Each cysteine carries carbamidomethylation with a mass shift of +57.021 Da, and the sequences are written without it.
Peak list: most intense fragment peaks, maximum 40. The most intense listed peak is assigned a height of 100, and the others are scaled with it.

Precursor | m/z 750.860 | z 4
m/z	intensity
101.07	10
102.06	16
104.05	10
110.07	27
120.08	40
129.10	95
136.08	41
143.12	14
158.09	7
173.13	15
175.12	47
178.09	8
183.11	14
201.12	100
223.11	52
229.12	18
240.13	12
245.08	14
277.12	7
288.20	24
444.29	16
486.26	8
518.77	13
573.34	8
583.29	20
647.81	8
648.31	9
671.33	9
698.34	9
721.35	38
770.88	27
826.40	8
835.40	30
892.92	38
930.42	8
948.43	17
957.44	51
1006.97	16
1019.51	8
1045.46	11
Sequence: DLKEKMNQVEDEVFEEFCREIGVR with an M+1 precursor
ID confidence: about even
Competing matches: DLKEKMN[Deamidated]QVEDEVFEEFCREIGVR - less likely; DLKEKMNQ[Deamidated]VEDEVFEEFCREIGVR - less likely
Source protein: Structural maintenance of chromosomes protein 1A (SMC1A, Q14683) | Location: 764-787 | Neutral mass: 2999.411 Da (M+1 peak)
Fragment ions, taking the likeliest candidate: imm Q 101.07, imm E 102.06, imm M 104.05, imm F 120.08, y1-NH3+ 158.09, y1+ 175.12, a2+ 201.12, b2+ 229.12, internal ED 245.08, internal FE 277.12, y4+ 444.29, b4+ 486.26, y8++ 518.77, y5+ 573.34, y9++ 583.29, y10++ 647.81, y10++ 13C 648.31, y11++ 721.35, y12++ 770.88, y13-H2O++ 826.40, y13++ 835.40, y14++ 892.92, y15-H2O++ 948.43, y15++ 957.44, y16++ 1006.97, y8-NH3+ 1019.51

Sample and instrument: The specimen is from Homo sapiens. Sample details: material: peripheral blood mononuclear cells; treatment: inflammatory stimulation; extract: nuclear proteins; method: Q Exactive LC-MS/MS. Digestion enzyme: trypsin. Fragmentation technique: HCD.